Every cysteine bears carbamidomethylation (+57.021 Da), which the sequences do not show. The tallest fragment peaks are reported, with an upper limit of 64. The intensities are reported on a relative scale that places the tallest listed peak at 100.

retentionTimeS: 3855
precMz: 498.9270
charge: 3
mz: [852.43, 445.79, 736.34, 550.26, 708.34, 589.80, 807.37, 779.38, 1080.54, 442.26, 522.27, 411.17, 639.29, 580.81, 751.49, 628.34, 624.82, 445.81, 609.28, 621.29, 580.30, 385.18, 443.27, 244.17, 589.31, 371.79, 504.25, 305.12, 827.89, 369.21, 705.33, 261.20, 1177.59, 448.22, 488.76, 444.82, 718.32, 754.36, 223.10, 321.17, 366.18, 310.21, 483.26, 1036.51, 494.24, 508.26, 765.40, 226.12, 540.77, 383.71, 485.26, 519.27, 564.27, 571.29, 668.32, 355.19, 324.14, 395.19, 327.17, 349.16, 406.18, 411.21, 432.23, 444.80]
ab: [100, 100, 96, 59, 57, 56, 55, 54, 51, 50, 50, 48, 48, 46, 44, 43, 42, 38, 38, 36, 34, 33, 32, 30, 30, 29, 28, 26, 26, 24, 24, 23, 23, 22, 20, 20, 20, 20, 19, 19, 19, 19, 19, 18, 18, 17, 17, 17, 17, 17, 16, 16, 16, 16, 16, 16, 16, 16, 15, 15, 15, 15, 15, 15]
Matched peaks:
mz,ion
244.17,y2
442.26,y4
628.34,y5
765.40,y6
852.43,y7
483.26,y8^2
1080.54,y9
540.77,y9^2
1177.59,y10
589.31,y10^2
624.82,y11^2
580.30,y10-H2O^2
385.18,WPT internal
411.17,SHW internal
550.26,PDLSH internal
736.34,PDLSHW internal
Suggested sequence: FVAPDLSHWPTPK (very high, 99%)
Modified residues: none; Chemical formula: C72H103N17O18; Calculated monoisotopic mass: 1493.7667 Da; Precursor error: -5.0 ppm; Bonds covered: 9 of 12; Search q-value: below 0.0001; Source protein: Complement C3-like (LOC116042833, A0A8C9X1I5); Location: 1200-1212; Neutral mass: 1493.759 Da; Residues the ladder does not order: F1-V2, P10-T11, P12-K13

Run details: Enzyme used for proteolysis: trypsin. Recorded on timsTOF Pro.